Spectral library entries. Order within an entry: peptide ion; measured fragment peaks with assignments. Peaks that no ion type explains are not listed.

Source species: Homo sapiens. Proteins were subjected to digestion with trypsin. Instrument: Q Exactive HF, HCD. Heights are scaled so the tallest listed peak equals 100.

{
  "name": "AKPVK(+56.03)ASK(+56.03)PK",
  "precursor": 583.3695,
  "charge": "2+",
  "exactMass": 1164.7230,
  "mz_values": [84.0817, 129.1028, 147.1134, 169.1341, 183.1134, 197.1292, 200.1401, 226.1560, 244.1664, 256.1652, 280.1664, 282.1816, 325.1877, 343.1995, 381.2511, 385.7442, 428.2873, 435.2777, 452.2886, 483.8041, 515.3221, 527.3191, 539.3215, 547.8522, 580.3807, 586.3573, 634.3912, 723.4445, 770.4795, 869.5483, 922.5699, 966.6014],
  "intensity_values": [12, 79, 2, 16, 4, 9, 13, 4, 15, 2, 1, 1, 1, 1, 11, 3, 3, 4, 5, 100, 6, 1, 2, 5, 1, 16, 1, 5, 25, 8, 2, 46],
  "label": ["Imm-K-NH3", "y1-H2O", "y1", "internal-PV-CO", "b2-NH3", "internal-PV", "b2", "y2-H2O", "y2", "internal-K(+56.03)A", "b3-NH3", "b5-NH3++", "internal-K(+56.03)AS-H2O", "internal-K(+56.03)AS", "internal-PVK(+56.03)", "y6++", "y3", "y7++", "internal-PVK(+56.03)A", "y8++", "y4", "internal-K(+56.03)ASK(+56.03)", "internal-PVK(+56.03)AS", "y9++", "b5", "y5", "b6-NH3", "internal-PVK(+56.03)ASK(+56.03)", "y6", "y7", "b8", "y8"]
}
Confidence in the match: 0.90